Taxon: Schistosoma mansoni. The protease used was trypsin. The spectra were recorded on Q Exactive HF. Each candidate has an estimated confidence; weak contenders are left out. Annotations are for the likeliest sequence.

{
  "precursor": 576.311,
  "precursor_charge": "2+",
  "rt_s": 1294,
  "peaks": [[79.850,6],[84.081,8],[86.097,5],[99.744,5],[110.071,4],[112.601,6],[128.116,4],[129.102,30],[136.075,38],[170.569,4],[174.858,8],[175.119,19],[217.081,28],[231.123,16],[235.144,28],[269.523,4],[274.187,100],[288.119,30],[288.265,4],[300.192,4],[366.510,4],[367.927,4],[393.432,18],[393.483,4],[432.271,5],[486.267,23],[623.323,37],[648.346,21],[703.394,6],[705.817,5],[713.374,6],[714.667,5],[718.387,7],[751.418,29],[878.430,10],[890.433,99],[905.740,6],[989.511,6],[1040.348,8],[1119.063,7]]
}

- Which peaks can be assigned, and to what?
  y1 +R 175.119
y2 +V 274.187
y4 +PD 486.267
y5 +H 623.323
y6 +K 751.418
b2 +TD 217.081
b3 +A 288.119
b8 878.430
b6-18 648.346
imm. K-17 84.081
imm. L/I 86.097
imm. H 110.071

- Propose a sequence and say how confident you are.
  {"TDALKHPDVR": 0.99}

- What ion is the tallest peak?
  The signal at m/z 274.187 corresponds to y2, namely the last 2 residues (VR), charge 1+.